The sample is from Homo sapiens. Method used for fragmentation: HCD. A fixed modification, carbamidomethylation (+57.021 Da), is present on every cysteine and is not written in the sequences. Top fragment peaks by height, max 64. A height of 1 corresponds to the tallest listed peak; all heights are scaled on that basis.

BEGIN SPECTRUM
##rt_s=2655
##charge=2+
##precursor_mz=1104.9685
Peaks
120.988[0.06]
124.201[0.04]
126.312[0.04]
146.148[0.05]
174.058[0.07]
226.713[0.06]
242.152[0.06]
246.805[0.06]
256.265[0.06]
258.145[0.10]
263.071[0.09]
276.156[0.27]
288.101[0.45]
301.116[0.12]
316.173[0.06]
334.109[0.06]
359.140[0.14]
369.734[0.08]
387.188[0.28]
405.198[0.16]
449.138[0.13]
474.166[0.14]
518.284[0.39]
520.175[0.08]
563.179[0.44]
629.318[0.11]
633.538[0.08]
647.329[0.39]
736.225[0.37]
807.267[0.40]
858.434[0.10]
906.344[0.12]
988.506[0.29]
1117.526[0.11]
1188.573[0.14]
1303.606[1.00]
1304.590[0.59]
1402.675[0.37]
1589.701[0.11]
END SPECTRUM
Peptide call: (ac)-MNADM(ox)DAVDAENQVELEEK, probability 99%
Chemical formula: C88H141N23O39S2
Calculated monoisotopic mass: 2207.9198 Da
Explained intensity: 74%
Species: Homo sapiens
Peaks accounted for: 276.156: y2, 405.198: y3, 518.284: y4, 647.329: y5, 988.506: y8, 1117.526: y9, 1188.573: y10, 1303.606: y11, 1402.675: y12, 174.058: b1, 288.101: b2, 359.140: b3, 474.166: b4, 736.225: b6, 807.267: b7, 906.344: b8, 258.145: y2-H2O, 387.188: y3-H2O, 629.318: y5-H2O, 263.071: internal DM(ox), 301.116: internal NAD, 334.109: internal ADM(ox), 449.138: internal ADM(ox)D